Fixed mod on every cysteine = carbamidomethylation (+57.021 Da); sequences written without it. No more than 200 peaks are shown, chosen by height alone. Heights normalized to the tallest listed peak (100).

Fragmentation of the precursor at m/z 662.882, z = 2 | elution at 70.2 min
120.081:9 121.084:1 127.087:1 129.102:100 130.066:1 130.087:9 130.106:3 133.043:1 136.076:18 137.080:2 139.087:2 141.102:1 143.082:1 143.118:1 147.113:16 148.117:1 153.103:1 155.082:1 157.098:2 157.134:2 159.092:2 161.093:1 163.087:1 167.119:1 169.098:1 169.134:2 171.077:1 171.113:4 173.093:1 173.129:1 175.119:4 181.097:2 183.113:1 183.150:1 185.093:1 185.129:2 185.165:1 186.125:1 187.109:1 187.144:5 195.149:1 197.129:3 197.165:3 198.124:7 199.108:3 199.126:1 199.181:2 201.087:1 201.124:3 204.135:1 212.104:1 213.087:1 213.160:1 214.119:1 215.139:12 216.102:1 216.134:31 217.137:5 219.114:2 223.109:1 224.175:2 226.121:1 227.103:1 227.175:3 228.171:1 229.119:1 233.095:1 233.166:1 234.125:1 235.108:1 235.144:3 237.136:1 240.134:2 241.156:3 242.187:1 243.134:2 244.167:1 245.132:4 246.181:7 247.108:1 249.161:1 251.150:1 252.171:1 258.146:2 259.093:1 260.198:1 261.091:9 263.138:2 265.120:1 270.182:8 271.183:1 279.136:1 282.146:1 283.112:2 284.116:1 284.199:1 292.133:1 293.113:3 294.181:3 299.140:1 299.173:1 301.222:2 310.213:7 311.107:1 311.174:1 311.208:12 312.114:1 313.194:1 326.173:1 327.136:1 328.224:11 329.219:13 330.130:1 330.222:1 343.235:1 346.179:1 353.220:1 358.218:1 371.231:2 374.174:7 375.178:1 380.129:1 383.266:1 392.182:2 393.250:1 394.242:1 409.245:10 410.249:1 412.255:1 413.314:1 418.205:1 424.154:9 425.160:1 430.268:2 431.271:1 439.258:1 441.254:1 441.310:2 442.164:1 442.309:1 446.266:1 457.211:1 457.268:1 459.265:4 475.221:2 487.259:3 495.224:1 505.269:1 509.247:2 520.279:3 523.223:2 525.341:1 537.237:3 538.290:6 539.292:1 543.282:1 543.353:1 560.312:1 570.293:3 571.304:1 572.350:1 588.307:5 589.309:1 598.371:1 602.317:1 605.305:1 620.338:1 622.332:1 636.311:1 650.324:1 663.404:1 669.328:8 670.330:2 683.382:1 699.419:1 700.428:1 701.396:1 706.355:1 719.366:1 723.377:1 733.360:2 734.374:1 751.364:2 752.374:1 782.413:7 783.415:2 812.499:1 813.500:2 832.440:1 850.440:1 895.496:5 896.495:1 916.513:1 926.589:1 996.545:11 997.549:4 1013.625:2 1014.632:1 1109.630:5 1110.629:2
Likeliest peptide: SKITLLMEYVK
Estimated probability: 0.99
Modified residues: none | Theoretical neutral mass: 1323.7472 Da | Matched intensity: 61% | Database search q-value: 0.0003 | Taxon: Treponema denticola | Residues whose order the peaks leave open: S1-K2
What each peak is:
129.102 → y1-H2O
130.087 → y1-NH3
130.106 → y1-H2O iso1
136.076 → imm(Y)
137.080 → imm(Y) iso1
147.113 → y1
148.117 → y1 iso1
198.124 → b2-H2O
199.108 → b2-NH3
199.126 → b2-H2O iso1
216.134 → b2
217.137 → b2 iso1
228.171 → y2-H2O
246.181 → y2
301.222 → a3
310.213 → int(ITL-H2O)
311.208 → b3-H2O
328.224 → int(ITL)
329.219 → b3
330.222 → b3 iso1
343.235 → int(KIT)
358.218 → int(LLM)
374.174 → int(LME)
375.178 → int(LME) iso1
392.182 → int(EYV)
394.242 → b7++
409.245 → y3
410.249 → y3 iso1
412.255 → b4-H2O
424.154 → int(MEY)
425.160 → int(MEY) iso1
430.268 → b4
431.271 → b4 iso1
441.310 → int(ITLL)
459.265 → int(TLLM)
487.259 → int(LLME)
520.279 → y4-H2O
523.223 → int(MEYV)
525.341 → b5-H2O
537.237 → int(LMEY)
538.290 → y4
539.292 → y4 iso1
543.353 → b5
669.328 → y5
670.330 → y5 iso1
782.413 → y6
783.415 → y6 iso1
895.496 → y7
896.495 → y7 iso1
916.513 → b8
996.545 → y8
997.549 → y8 iso1
1109.630 → y9
1110.629 → y9 iso1

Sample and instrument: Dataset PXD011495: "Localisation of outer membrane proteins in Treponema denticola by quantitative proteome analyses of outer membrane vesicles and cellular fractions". This sample is of Treponema denticola ATCC 35405 origin. Sample conditions: strain: ATCC 35405. Digestion: trypsin. MS/MS on Q Exactive, fragmentation by HCD.